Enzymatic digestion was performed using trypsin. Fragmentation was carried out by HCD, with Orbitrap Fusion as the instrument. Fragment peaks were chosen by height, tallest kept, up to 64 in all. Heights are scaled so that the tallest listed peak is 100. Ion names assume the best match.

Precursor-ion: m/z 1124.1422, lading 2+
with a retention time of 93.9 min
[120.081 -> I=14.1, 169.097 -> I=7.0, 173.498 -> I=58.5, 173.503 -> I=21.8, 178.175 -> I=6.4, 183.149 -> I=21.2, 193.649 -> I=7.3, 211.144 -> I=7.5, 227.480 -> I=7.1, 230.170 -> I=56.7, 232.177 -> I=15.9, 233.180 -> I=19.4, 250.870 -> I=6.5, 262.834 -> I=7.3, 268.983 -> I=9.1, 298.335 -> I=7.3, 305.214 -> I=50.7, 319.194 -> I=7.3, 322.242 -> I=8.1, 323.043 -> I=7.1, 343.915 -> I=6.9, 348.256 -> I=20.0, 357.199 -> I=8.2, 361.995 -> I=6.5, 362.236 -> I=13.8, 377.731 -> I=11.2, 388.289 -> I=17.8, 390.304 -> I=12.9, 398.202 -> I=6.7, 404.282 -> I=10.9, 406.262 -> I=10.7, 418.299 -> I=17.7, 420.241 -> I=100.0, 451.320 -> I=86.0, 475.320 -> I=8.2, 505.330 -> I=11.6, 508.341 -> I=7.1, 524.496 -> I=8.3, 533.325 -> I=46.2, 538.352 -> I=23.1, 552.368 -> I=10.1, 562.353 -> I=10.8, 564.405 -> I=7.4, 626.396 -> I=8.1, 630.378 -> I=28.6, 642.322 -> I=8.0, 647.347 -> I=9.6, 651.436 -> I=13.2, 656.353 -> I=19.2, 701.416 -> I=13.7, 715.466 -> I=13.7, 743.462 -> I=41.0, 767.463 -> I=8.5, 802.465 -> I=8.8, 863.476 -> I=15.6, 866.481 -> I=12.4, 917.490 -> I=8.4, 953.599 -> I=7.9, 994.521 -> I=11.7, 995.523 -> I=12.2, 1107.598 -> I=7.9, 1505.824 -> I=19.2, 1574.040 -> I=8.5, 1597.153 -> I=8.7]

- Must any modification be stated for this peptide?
  Yes. To report: a TMTpro tag on the N-terminus and a TMTpro tag on K14.

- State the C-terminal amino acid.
  K, that is, lysine.

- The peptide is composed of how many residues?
  14 residues.

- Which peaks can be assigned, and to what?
  451.320 y1
538.352 y2
701.416 y3
802.465 y4
917.490 y5
420.241 b1
533.325 b2
630.378 b3
743.462 b4
953.599 b6
505.330 a2
715.466 a4
305.214 tag ion

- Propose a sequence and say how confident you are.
    [+304.2071]-DLPIPIITYDTYSK[+304.2071]	very strong, 99%